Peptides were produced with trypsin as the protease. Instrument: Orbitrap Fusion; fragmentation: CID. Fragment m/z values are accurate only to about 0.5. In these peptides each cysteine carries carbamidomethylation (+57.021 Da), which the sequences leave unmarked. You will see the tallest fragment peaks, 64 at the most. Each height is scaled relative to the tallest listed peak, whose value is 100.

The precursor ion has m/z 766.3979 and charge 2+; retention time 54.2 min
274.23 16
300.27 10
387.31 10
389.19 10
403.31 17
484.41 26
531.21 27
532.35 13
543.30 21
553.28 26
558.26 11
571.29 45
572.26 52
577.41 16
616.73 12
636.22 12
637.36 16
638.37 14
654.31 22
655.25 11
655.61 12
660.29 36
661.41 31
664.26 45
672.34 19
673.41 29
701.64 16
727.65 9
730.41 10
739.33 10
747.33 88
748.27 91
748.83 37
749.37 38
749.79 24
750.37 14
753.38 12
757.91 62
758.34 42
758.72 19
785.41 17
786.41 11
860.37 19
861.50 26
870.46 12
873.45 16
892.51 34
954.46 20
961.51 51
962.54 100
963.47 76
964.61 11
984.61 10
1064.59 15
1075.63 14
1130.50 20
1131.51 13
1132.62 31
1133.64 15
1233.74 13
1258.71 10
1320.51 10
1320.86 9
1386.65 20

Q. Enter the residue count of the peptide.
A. Number of residues: 14.

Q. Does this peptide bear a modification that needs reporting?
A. Modifications to report: none.

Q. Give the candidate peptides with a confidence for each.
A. AEVTGITISEQQQK
Posterior probability: 99%
Close rivals: none found

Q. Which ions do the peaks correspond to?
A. [(403.31, "y3"), (531.21, "y4"), (660.29, "y5"), (747.33, "y6"), (860.37, "y7"), (961.51, "y8"), (616.73, "y11(2+)"), (300.27, "b3"), (571.29, "b6"), (672.34, "b7"), (785.41, "b8"), (553.28, "b6-H2O"), (654.31, "b7-H2O"), (543.30, "a6"), (758.34, "parent-NH3(2+)"), (655.25, "b7-H2O M+1"), (786.41, "b8 M+1")]

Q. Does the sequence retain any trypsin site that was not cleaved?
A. None.

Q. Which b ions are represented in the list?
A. b3, b6, b7 and b8.

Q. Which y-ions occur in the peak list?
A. y3, y4, y5, y6, y7, y8 and y11.

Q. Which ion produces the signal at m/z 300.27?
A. The peak at m/z 300.27 belongs to b3, i.e. the first 3 residues (AEV), charge 1+.